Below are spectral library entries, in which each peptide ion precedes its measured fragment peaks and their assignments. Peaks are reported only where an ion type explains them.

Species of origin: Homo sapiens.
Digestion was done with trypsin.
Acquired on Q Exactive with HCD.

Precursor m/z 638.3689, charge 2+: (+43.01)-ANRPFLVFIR
112.09  12 immonium R-17
115.05  9 b1
120.08  65 immonium F
157.11  4 y1-18
158.09  9 y1-17
175.12  74 y1
217.13  6 internal-PF-28
229.09  4 b2
233.16  16 internal-FL-28
245.13  7 internal-PF
261.16  11 internal-FL
271.18  12 y2-17
288.20  6 y2
357.20  7 a3
358.21  8 internal-PFL
368.17  6 b3-17
385.19  28 b3
418.24  11 y3-17
435.27  12 y3
446.28  10 y7^2
457.28  4 internal-PFLV
515.81  10 y8-17^2
524.33  5 y8^2
534.34  14 y4
572.83  6 y9-17^2
604.35  4 internal-PFLVF
629.86  36 prec-17^2
647.42  13 y5
714.40  5 a6
742.40  22 b6
794.49  13 y6
813.47  13 a7
841.47  33 b7
891.54  100 y7
960.54  11 a8
988.53  29 b8
1030.62  9 y8-17
1073.62  23 a9
1101.62  12 b9
1144.66  3 y9-17
Estimated confidence: fairly confident